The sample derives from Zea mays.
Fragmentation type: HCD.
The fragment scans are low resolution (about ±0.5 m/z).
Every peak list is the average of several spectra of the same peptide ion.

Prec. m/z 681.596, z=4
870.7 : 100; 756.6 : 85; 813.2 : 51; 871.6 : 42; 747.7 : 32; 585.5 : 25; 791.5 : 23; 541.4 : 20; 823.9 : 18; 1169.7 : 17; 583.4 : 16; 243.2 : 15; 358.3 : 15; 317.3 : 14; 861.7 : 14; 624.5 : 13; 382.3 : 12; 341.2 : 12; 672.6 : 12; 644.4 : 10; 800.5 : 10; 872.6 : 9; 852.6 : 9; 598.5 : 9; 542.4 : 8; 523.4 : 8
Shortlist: {"LQSALEASALDIEDVSYQHAGHAAVK": "90%"}
Molecular formula: C118H187N33O41 | Monoisotopic mass: 2722.3562 Da | Matched intensity: 58% | Backbone bonds with an ion: 6 of 25 | Order taken from the database: L1-S8, A9-L10, E13-S16, Y17-A23, A24-K26
Peaks accounted for: 317.3 y3, 541.4 y10^2, 756.6 y14^2, 813.2 y15^2, 870.7 y16^2, 800.5 b8, 747.7 y14-H2O^2, 861.7 y16-H2O^2, 382.3 b4-H2O, 624.5 b6-H2O